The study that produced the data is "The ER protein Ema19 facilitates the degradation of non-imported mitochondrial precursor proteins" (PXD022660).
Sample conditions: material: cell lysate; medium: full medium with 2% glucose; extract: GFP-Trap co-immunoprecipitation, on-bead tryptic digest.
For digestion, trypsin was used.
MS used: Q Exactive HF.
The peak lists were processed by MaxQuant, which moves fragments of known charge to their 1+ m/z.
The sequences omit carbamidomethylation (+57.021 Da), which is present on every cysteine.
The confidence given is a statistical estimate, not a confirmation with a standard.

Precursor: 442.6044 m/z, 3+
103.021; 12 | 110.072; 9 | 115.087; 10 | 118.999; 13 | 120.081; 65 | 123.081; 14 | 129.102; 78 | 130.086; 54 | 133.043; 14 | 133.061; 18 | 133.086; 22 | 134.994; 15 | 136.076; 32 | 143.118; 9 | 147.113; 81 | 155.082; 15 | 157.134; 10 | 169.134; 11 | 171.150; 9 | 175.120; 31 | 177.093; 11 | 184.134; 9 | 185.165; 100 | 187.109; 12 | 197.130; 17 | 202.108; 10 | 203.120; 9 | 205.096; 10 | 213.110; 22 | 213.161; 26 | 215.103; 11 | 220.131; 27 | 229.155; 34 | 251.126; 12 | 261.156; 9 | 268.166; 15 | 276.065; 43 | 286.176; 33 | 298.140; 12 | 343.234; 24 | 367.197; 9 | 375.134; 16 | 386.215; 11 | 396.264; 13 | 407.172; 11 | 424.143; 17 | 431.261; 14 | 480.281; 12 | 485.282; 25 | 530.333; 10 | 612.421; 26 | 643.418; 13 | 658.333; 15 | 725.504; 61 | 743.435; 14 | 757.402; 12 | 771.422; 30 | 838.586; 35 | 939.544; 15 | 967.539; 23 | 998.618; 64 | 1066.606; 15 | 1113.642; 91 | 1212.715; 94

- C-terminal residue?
  The residue is lysine (K).

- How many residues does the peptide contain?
  The peptide has 11 residues.

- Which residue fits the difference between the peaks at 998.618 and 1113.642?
  The observed gap, 115.024, agrees with the residue mass of aspartate (D), 115.027.

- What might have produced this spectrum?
  IVDCIIRLPVK
Assignment confidence: near certain, 99%

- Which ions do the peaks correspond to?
  129.102,y1-H2O
130.086,y1-NH3
133.043,imm(C(cam))
147.113,y1
169.134,internal PV-CO
185.165,a2
187.109,internal VD-CO
197.130,internal PV
213.161,b2
215.103,internal VD
229.155,y2-NH3
276.065,internal DC
343.234,y3
375.134,internal VDC
612.421,y5
725.504,y6
838.586,y7
998.618,y8
1113.642,y9
1212.715,y10